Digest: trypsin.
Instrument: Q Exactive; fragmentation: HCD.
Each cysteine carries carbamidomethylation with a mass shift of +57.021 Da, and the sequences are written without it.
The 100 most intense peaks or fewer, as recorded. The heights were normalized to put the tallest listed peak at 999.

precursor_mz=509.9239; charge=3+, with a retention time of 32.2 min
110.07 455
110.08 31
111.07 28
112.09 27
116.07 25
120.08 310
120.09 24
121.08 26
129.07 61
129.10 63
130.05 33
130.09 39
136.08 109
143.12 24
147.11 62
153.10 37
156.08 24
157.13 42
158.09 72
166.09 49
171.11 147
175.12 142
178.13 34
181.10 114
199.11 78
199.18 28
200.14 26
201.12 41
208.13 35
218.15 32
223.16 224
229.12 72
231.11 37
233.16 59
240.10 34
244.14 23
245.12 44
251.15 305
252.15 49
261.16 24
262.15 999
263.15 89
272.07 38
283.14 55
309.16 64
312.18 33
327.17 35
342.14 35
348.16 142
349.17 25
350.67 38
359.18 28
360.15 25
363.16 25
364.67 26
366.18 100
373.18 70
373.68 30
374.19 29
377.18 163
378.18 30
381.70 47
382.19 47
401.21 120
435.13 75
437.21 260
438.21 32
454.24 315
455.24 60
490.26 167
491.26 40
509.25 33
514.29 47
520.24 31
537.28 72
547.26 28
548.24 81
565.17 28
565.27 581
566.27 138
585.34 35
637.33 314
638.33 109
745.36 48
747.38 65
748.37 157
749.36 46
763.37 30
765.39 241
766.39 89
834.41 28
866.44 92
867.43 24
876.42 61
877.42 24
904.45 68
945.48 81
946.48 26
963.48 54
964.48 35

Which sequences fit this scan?
* HLDAQPTQFLDSR	firm, 99%

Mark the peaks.
175.12: y1, 262.15: y2, 377.18: y3, 490.26: y4, 637.33: y5, 765.39: y6, 866.44: y7, 963.48: y8, 251.15: b2, 366.18: b3, 437.21: b4, 565.27: b5, 283.14: b5++, 763.37: b7, 382.19: b7++, 158.09: y1-NH3, 244.14: y2-H2O, 245.12: y2-NH3, 360.15: y3-NH3, 747.38: y6-H2O, 945.48: y8-H2O, 537.28: y9-H2O++, 348.16: b3-H2O, 547.26: b5-H2O, 548.24: b5-NH3, 745.36: b7-H2O, 373.18: b7-H2O++, 223.16: a2, 171.11: internal-PT-CO, 181.10: internal-PT-H2O, 199.11: internal-PT, 201.12: internal-LD-CO, 229.12: internal-LD, 233.16: internal-FL-CO, 261.16: internal-FL, 309.16: internal-QPT-H2O, 327.17: internal-QPT, 110.07: imm. H, 112.09: imm. R-NH3, 120.08: imm. F, 111.07: imm. H isotope, 121.08: imm. F isotope, 252.15: b2 isotope, 263.15: y2 isotope, 349.17: b3-H2O isotope, 373.68: b7-H2O++ isotope, 374.19: b7-H2O++ 2nd isotope, 378.18: y3 isotope, 438.21: b4 isotope, 491.26: y4 isotope, 566.27: b5 isotope, 638.33: y5 isotope, 766.39: y6 isotope, 867.43: y7 isotope, 946.48: y8-H2O isotope, 964.48: y8 isotope